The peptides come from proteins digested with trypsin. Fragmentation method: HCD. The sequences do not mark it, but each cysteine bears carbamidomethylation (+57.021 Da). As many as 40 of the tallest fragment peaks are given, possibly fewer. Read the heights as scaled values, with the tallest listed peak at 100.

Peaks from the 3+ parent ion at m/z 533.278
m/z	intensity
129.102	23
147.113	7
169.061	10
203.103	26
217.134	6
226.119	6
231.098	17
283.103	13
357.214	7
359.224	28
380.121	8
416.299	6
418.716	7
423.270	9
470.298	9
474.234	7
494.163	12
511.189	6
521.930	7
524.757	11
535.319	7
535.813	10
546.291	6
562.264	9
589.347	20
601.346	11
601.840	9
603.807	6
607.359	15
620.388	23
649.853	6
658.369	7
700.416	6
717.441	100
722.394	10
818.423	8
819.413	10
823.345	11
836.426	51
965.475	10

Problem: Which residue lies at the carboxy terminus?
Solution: Lysine, written K.

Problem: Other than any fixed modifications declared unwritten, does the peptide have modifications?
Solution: Yes, namely cyclisation to pyroglutamate on the N-terminus.

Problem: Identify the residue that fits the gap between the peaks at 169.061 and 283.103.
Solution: Gap of 114.042 observed, consistent with residue mass 114.043 for asparagine (N).

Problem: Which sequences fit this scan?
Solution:
1. (-17.03)-QGNNNQNKPGFLRK (prob. 99%)

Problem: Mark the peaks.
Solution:
  717.441 y6
  359.224 y6++
  620.388 y5
  129.102 y1-H2O
  283.103 b3
  494.163 b5-NH3
  601.346 y10++
  535.813 y9-NH3++
  169.061 b2
  423.270 y7++
  380.121 b4-NH3
  658.369 y11++
  147.113 y1
  416.299 y3
  700.416 y6-NH3
  511.189 b5
  649.853 y11-NH3++